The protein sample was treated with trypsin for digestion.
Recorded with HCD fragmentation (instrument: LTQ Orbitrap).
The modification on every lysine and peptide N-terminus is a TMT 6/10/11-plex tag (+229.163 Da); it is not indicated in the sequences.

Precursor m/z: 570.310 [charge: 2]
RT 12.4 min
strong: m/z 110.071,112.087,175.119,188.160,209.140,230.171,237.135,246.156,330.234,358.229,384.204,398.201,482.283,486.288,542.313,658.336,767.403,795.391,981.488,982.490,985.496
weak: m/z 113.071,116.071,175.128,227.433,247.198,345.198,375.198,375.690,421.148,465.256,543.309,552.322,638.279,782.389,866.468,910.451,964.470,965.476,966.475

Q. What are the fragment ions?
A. 175.119 = y1 +R, 246.156 = y2 +A, 482.283 = y4 +HV, 782.389 = y7 +QGD, 358.229 = b1 +Q, 486.288 = b2 +Q, 543.309 = b3 +G, 658.336 = b4 +D, 795.391 = b5 +H, 398.201 = b5²⁺, 465.256 = y4-NH3, 330.234 = a1, 767.403 = a5, 209.140 = internal-HV-CO, 237.135 = internal-HV, 110.071 = imm H, 112.087 = imm R-NH3, 230.171 = tag ion

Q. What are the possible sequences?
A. QQGDHVAR - confident